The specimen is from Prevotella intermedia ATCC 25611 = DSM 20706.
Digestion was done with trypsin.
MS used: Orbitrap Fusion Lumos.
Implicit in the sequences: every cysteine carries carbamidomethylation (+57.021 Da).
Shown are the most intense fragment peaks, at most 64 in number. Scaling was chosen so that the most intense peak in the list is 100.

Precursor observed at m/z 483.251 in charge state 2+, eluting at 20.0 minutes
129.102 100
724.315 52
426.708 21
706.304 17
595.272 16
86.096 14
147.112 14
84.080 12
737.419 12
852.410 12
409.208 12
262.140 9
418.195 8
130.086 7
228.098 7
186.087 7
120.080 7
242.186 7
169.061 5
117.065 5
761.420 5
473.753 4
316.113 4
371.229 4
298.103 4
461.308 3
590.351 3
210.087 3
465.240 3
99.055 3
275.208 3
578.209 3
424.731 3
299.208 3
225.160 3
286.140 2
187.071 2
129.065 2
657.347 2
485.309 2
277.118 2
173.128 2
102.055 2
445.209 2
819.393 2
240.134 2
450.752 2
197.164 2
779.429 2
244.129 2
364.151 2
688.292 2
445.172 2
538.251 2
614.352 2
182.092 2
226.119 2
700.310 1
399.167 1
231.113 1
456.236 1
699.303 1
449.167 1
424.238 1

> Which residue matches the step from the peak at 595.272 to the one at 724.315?
The distance between the peaks is 129.043, which fits the residue mass of glutamate (E), 129.043.

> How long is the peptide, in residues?
8 residues in total.

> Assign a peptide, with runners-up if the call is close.
LKEGEFDK, very strong

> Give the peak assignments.
84.080 -> immonium K-17 | 86.096 -> immonium L/I | 102.055 -> immonium E | 120.080 -> immonium F | 129.102 -> y(1)-18 | 130.086 -> y(1)-17 | 147.112 -> y(1) | 169.061 -> int(EG-18) | 187.071 -> int(EG) | 225.160 -> b(2)-17 | 242.186 -> b(2) | 244.129 -> y(2)-18 | 262.140 -> y(2) | 277.118 -> int(EF) | 298.103 -> int(EGE-18) | 316.113 -> int(EGE) | 371.229 -> b(3) | 409.208 -> y(3) | 418.195 -> y(7)-17(2+) | 426.708 -> y(7)(2+) | 449.167 -> int(GEFD) | 538.251 -> y(4) | 595.272 -> y(5) | 706.304 -> y(6)-18 | 724.315 -> y(6) | 819.393 -> b(7) | 852.410 -> y(7)